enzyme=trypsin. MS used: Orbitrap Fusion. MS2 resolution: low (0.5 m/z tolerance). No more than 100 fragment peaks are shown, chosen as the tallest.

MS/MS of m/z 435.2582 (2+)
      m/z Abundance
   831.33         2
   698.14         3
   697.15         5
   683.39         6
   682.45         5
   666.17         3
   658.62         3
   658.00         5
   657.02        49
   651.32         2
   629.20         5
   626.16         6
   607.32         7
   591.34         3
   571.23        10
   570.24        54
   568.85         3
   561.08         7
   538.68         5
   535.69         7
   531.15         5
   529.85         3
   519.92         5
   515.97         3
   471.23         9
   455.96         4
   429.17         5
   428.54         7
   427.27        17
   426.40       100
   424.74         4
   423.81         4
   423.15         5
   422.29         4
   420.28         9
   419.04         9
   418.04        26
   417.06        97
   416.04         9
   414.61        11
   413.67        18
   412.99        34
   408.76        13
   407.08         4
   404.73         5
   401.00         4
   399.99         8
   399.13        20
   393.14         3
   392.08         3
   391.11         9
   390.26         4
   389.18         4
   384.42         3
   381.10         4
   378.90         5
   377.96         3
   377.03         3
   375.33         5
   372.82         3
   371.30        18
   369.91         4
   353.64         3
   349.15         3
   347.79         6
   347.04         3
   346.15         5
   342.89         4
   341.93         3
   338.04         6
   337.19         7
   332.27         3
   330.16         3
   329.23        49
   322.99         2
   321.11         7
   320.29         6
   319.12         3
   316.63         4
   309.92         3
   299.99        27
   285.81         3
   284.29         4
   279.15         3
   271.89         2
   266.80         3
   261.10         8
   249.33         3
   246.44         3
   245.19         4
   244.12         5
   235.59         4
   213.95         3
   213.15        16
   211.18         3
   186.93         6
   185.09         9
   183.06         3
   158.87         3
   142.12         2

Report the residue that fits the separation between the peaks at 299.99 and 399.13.
The match is valine (V): gap 99.14, residue mass 99.07.

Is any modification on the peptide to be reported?
No, none to report.

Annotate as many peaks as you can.
244.12  y2+
471.23  y5+
570.24  y6+
683.39  y7+
186.93  b2+
299.99  b3+
399.13  b4+
381.10  b4-H2O+
426.40  precursor-H2O++
399.99  b4+ iso1
571.23  y6+ iso1

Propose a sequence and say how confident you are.
DAIVGAVPK
Confidence: high
Competing matches: nothing close

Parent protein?
Thioredoxin domain-containing protein (KP509_17G060800, A0A8T2SVH8), residues 208 to 216.

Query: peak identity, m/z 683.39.
Peak at m/z 683.39, assigned y7+: the last 7 residues (IVGAVPK), charge 1+.

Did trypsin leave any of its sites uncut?
Zero missed sites.